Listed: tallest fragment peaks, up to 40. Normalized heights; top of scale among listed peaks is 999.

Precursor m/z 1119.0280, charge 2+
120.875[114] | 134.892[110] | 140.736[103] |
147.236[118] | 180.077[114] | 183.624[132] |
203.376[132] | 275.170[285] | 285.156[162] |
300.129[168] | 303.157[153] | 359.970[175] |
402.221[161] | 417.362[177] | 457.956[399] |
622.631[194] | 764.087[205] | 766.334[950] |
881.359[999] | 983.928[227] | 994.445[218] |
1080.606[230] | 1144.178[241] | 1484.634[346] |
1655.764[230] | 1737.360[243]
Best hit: GLAGGLNGLNSSAMIDGGDFDGAK [60%]
Matched peaks: 275.170: y3, 285.156: int(GLN), 766.334: y8, 881.359: y9, 994.445: y10, 1484.634: y15

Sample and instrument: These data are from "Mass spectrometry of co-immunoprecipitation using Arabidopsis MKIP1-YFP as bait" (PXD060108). Organism of origin: Arabidopsis thaliana. Protease: trypsin. Mass spectrometer used: Q Exactive. Processing: isotope clusters collapsed and converted to charge 1; other peaks left as measured.